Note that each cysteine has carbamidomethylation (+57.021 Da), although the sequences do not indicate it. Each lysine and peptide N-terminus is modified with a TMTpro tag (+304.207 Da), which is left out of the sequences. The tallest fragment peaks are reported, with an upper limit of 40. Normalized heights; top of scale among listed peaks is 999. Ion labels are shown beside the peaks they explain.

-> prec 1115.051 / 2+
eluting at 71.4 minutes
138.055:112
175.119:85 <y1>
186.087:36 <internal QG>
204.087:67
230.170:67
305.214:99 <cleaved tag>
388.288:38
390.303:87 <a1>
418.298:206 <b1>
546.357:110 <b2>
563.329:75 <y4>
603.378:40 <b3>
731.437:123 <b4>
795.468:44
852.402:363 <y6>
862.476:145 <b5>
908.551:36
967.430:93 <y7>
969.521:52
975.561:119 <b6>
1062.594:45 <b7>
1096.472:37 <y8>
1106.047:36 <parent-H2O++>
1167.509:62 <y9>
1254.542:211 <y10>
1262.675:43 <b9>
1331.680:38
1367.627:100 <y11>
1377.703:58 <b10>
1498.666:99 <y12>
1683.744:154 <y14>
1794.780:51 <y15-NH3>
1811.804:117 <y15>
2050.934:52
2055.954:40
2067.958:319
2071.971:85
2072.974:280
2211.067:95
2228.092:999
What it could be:
- LQGQMISAEDCEFIQR (99%)
Elemental formula: C88[13C]7H154N24[15N]2O31S2
Theoretical neutral mass: 2228.0890 Da
Share of listed intensity explained: 53%
Bond coverage: 12 of 15
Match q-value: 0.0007
Source protein: V-type proton ATPase subunit H (Atp6v1h, A0A8I5ZWI2)
Position in protein: 37-52
Protein's organism: Rattus norvegicus
Termini: one end was not made by the enzyme

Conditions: Sampled organism(s): Rattus norvegicus. The sample: material: hippocampus; time: young adult (8 weeks old at start); tmt mix: ethanol gavage and water gavage rats; fraction: 19. Digestion: trypsin. Measured on Q Exactive HF.